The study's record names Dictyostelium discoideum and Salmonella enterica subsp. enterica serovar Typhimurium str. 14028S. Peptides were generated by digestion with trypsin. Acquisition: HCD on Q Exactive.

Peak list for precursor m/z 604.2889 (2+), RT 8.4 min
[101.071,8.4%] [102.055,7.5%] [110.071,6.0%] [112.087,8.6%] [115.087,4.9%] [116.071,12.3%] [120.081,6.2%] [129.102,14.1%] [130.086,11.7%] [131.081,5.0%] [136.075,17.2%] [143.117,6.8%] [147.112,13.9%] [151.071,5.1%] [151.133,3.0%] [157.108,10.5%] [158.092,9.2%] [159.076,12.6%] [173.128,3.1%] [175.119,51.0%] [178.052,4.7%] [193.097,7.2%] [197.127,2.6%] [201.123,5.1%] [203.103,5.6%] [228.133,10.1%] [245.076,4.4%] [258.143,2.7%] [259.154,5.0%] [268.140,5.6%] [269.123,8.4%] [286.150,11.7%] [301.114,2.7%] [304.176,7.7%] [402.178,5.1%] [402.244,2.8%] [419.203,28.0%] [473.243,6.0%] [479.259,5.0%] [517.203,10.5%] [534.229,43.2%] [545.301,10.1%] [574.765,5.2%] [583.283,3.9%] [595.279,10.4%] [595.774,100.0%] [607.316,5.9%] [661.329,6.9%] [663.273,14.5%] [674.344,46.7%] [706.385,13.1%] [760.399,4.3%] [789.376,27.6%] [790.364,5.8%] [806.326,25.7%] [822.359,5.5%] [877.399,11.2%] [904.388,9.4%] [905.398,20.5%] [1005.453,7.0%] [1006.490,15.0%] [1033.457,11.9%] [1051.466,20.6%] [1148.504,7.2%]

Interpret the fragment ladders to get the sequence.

Given a precursor m/z of 604.2889 and a charge of 2+, the neutral mass equals 1206.563 Da.

y series, C-terminal residue first, counted from water plus a proton (19.018):
y1 175.119: +156.101 = R
y3 402.244: +227.125 = a gap that could be A + R, or L/I + N, or Q + V
y4 545.301: +143.057 = E(+14.02)
y5 674.344: +129.043 = E
y6 789.376: +115.032 = D
y8 1051.466: +262.090 = a gap that could be D + F, or M + M
From the end of the y ladder to the whole peptide (MH+): 156.10 = R

b-ion series, N-terminus onward, starting at 1.007 (a proton):
b2 304.176: +303.169 = a gap that could be F + R
b3 419.203: +115.027 = D
b4 534.229: +115.026 = D
b5 663.273: +129.044 = E
b6 806.326: +143.053 = E(+14.02)
b7 905.398: +99.072 = V
b8 1033.457: +128.059 = Q
Between the last b ion and the whole peptide (MH+ - H2O): 156.10 = R

The complement of y 1051.466 lies 147.06 from b 304.176: F

Sequence matched: RFDDEE[Methyl]VQR (theoretical mass 1206.563 Da).

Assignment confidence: very likely, 90%
Peaks accounted for: y1 +R 175.119; y3 +VQ 402.244; y4 +E[Methyl] 545.301; y5 +E 674.344; y6 +D 789.376; y8 +FD 1051.466; b2 +RF 304.176; b3 +D 419.203; b4 +D 534.229; b5 +E 663.273; b6 +E[Methyl] 806.326; b7 +V 905.398; b8 +Q 1033.457; y1-H2O 157.108; y1-NH3 158.092; y2-NH3 286.150; b3-NH3 402.178; b4-NH3 517.203; a7 877.399; precursor-H2O++ 595.279; precursor-NH3++ 595.774; internal VQ 228.133; internal DE 245.076; immonium Q 101.071; immonium E 102.055; immonium R-NH3 112.087; immonium F 120.081